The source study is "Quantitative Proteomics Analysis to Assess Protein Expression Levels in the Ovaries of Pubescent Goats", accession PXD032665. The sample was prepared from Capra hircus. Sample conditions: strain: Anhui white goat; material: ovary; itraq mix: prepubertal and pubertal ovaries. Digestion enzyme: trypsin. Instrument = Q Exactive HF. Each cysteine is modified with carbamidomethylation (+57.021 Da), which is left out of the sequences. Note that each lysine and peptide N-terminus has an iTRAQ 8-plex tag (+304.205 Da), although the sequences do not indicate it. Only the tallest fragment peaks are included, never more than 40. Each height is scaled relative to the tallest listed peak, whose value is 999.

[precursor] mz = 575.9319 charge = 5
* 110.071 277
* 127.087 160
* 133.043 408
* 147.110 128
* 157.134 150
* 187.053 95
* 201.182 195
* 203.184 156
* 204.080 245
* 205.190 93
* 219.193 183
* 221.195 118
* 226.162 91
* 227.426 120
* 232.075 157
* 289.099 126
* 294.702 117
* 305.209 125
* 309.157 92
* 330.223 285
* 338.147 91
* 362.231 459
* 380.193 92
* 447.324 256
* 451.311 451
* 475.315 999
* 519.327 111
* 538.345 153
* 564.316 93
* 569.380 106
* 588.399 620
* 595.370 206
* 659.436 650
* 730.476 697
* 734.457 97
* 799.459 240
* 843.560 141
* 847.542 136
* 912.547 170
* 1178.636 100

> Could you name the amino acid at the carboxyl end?
K, that is, lysine.

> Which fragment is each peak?
- 475.32: b2
- 730.48: b5
- 659.44: b4
- 588.40: b3
- 362.23: b1
- 451.31: y1
- 133.04: Imm-C(cam)
- 110.07: Imm-H
- 447.32: a2
- 204.08: internal-CA-CO
- 799.46: y5
- 595.37: y3
- 912.55: y6
- 232.08: internal-CA
- 538.35: y2
- 843.56: b6
- 305.21: whole tag
- 1178.64: y8
- 380.19: internal-HEI
- 226.16: y1^2+

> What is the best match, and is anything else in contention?
GLIAAICAGPTALLAHEIGFGSK
Confidence: 0.99
Not ruled out: nothing close

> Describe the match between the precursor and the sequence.
We calculate m/z 575.9323, so the error is -0.7 ppm.